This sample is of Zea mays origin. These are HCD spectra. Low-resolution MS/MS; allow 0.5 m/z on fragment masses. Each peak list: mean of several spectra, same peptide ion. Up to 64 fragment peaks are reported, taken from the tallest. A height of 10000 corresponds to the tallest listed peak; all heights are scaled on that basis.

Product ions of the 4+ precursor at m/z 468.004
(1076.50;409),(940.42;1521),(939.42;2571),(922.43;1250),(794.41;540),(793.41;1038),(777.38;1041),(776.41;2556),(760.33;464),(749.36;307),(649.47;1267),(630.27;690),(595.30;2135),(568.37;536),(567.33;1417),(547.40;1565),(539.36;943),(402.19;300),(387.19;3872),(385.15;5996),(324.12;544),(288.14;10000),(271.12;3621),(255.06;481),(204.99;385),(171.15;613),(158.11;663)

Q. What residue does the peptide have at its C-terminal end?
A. R (arginine).

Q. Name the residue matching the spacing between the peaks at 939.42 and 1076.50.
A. For a gap of 137.08, the match is histidine (H), with residue mass 137.06.

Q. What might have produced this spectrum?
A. MRPPLPTHYFGNAVIR
Est. probability: 99%

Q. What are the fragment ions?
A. {"y1-NH3": 158.11, "b2-NH3 or y2-NH3": 271.12, "y2 or b2": 288.14, "b3": 385.15, "y3": 387.19, "b9 2+": 547.40, "a5": 567.33, "b5": 595.30, "b11 2+": 649.47, "y7": 776.41, "y7 13C": 777.38, "b7": 793.41, "b7 13C": 794.41, "y8-NH3": 922.43, "y8": 939.42, "y8 13C": 940.42, "y9": 1076.50}

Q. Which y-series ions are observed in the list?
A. y3, y7, y8 and y9.